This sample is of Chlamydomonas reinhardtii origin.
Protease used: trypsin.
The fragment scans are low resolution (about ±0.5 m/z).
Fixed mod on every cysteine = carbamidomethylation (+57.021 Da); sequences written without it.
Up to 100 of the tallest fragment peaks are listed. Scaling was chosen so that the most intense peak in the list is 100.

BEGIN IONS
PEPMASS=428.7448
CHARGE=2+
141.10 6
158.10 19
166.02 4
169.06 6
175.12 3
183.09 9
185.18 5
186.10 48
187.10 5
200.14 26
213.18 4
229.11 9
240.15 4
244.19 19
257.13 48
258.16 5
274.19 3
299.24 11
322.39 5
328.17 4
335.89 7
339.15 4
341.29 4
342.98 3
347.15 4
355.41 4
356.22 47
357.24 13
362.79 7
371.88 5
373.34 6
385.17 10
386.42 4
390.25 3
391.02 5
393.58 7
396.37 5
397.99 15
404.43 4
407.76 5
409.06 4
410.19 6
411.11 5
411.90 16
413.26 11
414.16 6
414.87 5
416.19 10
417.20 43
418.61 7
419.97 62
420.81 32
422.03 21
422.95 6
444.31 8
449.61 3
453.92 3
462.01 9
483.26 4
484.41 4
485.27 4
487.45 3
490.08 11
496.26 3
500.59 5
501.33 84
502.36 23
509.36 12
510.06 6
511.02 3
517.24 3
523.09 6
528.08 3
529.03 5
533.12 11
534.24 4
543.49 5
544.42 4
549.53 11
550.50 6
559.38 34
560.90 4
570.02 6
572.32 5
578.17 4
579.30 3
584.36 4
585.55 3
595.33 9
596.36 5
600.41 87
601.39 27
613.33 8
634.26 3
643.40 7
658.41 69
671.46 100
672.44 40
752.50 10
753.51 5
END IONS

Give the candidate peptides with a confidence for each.
NAAVGSIPK [99%]

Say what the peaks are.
{"158.10": "a2", "169.06": "b2-NH3", "186.10": "b2", "229.11": "a3", "240.15": "b3-NH3", "244.19": "y2", "257.13": "b3", "339.15": "b4-NH3", "356.22": "b4", "357.24": "y3", "413.26": "b5", "419.97": "parent-H2O++", "444.31": "y4", "501.33": "y5", "502.36": "y5 iso1", "595.33": "b7-H2O", "600.41": "y6", "601.39": "y6 iso1", "613.33": "b7", "671.46": "y7", "672.44": "y7 iso1"}

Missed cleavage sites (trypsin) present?
There are none.

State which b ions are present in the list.
b2, b3, b4, b5 and b7.